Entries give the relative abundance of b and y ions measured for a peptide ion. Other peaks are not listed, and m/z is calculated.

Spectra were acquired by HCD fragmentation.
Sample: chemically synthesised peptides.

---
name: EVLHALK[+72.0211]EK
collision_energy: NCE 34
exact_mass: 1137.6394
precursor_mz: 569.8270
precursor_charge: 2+
mzs: [147.113,229.118,240.134,276.155,342.202,399.229,455.771,476.271,479.261,550.298,589.356,660.393,663.382,797.452,910.536,992.541]
intensities: [467,480,171,124,58,999,260,342,140,135,327,956,59,729,376,66]
ann: ["y1","b2","b4++","y2","b3","y6++","y7++","y3","b4","b5","y4","y5","b6","y6","y7","b8"]

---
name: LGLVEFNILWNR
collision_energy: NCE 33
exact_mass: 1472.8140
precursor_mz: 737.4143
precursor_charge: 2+
mzs: [171.113,175.119,284.197,289.162,383.265,408.230,475.241,512.308,546.285,588.325,701.409,773.419,815.452,962.521,1091.563,1190.632,1303.716,1360.737]
intensities: [157,119,390,118,35,6,265,26,16,316,137,12,358,659,999,450,28,111]
ann: ["b2","y1","b3","y2","b4","y6++","y3","b5","y8++","y4","y5","b7","y6","y7","y8","y9","y10","y11"]

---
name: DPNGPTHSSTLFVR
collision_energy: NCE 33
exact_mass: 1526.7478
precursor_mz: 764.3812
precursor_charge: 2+
mzs: [175.119,213.087,274.187,327.130,384.151,405.229,421.256,473.759,481.204,497.715,524.283,534.340,554.257,572.809,582.252,601.320,627.791,635.388,658.341,706.868,719.311,722.420,806.343,809.452,893.375,946.510,994.422,1047.558,1107.506,1144.611,1201.632,1254.575,1315.675,1353.643]
intensities: [214,55,45,44,98,5,86,169,7,4,23,50,9,162,26,570,6,55,242,999,36,222,18,660,3,394,14,162,21,343,385,26,144,17]
ann: ["y1","b2","y2","b3","b4","y7++","y3","y8++","b5","b10++","y9++","y4","b11++","y10++","b6","y11++","b12++","y5","y12++","y13++","b7","y6","b8","y7","b9","y8","b10","y9","b11","y10","y11","b12","y12","b13"]

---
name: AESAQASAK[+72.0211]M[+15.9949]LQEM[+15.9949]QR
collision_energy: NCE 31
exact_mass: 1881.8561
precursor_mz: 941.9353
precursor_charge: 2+
mzs: [175.119,201.087,288.119,303.178,359.156,450.213,487.215,558.252,579.255,584.278,645.284,663.313,698.832,707.314,762.861,820.398,916.437,967.434,1063.472,1167.550,1238.587,1325.619,1396.656]
intensities: [793,562,427,201,789,335,269,192,946,20,179,73,45,813,193,967,44,515,31,362,271,999,775]
ann: ["y1","b2","b3","y2","b4","y3","b5","b6","y4","y8++","b7","y10++","y11++","y5","y12++","y6","b9","y7","b10","y8","y9","y10","y11"]

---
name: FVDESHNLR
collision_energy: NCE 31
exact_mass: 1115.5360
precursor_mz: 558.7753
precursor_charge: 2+
mzs: [175.119,247.144,270.156,288.203,313.672,358.156,362.171,378.193,402.246,415.177,435.707,485.241,491.214,539.305,626.337,715.305,755.379,829.348,870.406,942.432,969.475]
intensities: [437,192,62,30,66,10,75,33,92,23,173,225,52,146,297,16,146,19,999,16,65]
ann: ["y1","b2","y4++","y2","y5++","b6++","b3","y6++","y3","b7++","y7++","y8++","b4","y4","y5","b6","y6","b7","y7","b8","y8"]

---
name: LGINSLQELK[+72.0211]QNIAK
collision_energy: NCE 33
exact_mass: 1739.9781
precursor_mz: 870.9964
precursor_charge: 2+
mzs: [147.113,171.113,218.150,284.197,331.234,398.240,445.277,485.272,573.336,598.356,726.414,773.452,814.454,855.457,886.536,1015.578,1143.637,1256.721,1343.753,1457.796]
intensities: [285,309,442,224,115,309,405,153,491,75,50,636,75,126,538,749,999,364,446,315]
ann: ["y1","b2","y2","b3","y3","b4","y4","b5","y5","b6","b7","y6","y14++","b8","y7","y8","y9","y10","y11","y12"]

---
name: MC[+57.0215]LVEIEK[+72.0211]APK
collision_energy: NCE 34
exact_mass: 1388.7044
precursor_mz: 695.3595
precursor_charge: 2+
mzs: [147.113,244.166,315.203,515.319,573.780,644.361,757.445,886.488,985.556,1098.641,1146.553]
intensities: [214,740,362,260,53,351,440,999,966,727,59]
ann: ["y1","y2","y3","y4","b9++","y5","y6","y7","y8","y9","b9"]

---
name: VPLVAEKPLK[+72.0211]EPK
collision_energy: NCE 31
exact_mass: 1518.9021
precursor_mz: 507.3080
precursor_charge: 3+
mzs: [147.113,187.108,197.128,244.166,310.213,373.208,392.234,409.281,456.282,520.803,556.322,573.324,605.856,638.879,662.398,686.408,710.924,783.461,911.556,1040.599,1111.636]
intensities: [522,60,463,999,150,177,114,58,81,279,782,112,489,37,253,157,283,582,213,71,102]
ann: ["y1","y3++","b2","y2","b3","y3","y6++","b4","y7++","y8++","y9++","y4","y10++","b11++","y11++","y5","y12++","y6","y7","y8","y9"]

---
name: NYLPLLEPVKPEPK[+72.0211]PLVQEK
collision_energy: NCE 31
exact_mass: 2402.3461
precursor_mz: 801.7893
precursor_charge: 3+
mzs: [147.113,276.155,278.114,391.198,404.214,503.282,618.845,713.419,714.419,780.953,843.461,845.475,845.974,902.017,913.535,958.559,1007.085,1010.588,1063.627,1064.606,1236.683,1364.778,1463.847,1560.900,1689.942]
intensities: [384,68,867,889,153,158,67,244,156,406,17,39,34,83,18,28,999,46,125,75,350,30,7,167,56]
ann: ["y1","y2","b2","b3","y3","y4","y10++","y6","b6","y13++","b7","y14++","b14++","y15++","y7","y16++","y17++","y8","y18++","b18++","y10","y11","y12","y13","y14"]

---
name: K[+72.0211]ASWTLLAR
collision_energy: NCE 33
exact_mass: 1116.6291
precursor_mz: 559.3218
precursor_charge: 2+
mzs: [175.119,246.156,272.160,359.193,359.240,472.324,573.372,759.451,846.483,917.520]
intensities: [153,64,206,198,69,86,265,232,999,393]
ann: ["y1","y2","b2","b3","y3","y4","y5","y6","y7","y8"]

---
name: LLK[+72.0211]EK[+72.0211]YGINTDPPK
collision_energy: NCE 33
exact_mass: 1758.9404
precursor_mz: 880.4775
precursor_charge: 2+
mzs: [147.113,227.175,244.166,341.218,427.292,456.245,556.334,557.293,671.336,756.450,767.393,784.420,841.441,919.513,976.535,1004.505,1204.621,1333.663,1533.780]
intensities: [40,51,176,999,165,18,43,18,84,28,15,28,175,12,10,202,116,117,26]
ann: ["y1","b2","y2","y3","b3","y4","b4","y5","y6","b5","y12++","y7","y8","b6","b7","y9","y10","y11","y12"]

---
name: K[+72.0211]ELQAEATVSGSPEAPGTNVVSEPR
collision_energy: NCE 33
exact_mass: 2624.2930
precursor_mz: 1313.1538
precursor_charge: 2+
mzs: [175.119,272.172,330.166,443.250,488.246,571.309,587.315,642.346,771.388,958.495,1055.548,1126.585,1352.680,1439.713,1496.734,1583.766,1682.834,1783.882]
intensities: [99,728,520,362,292,178,101,135,115,95,999,289,486,111,277,516,94,113]
ann: ["y1","y2","b2","b3","y4","b4","y5","b5","b6","y9","y10","y11","y13","y14","y15","y16","y17","y18"]

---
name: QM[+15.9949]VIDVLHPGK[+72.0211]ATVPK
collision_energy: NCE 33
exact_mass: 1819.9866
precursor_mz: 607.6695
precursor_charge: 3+
mzs: [147.113,244.166,276.101,343.234,375.170,435.258,444.282,488.254,503.788,515.319,525.276,560.330,603.281,609.864,667.377,702.349,715.435,723.919,772.456,773.454,815.433,846.971,869.509,952.492,1006.568,1049.545,1119.652,1218.720,1333.747]
intensities: [128,999,104,35,28,191,25,14,128,34,42,36,15,81,269,24,20,211,71,173,14,5,762,26,112,17,34,5,18]
ann: ["y1","y2","b2","y3","b3","y8++","y4","b4","y9++","y5","b9++","y10++","b5","y11++","y12++","b6","y6","y13++","y7","y14++","b7","y15++","y8","b8","y9","b9","y10","y11","y12"]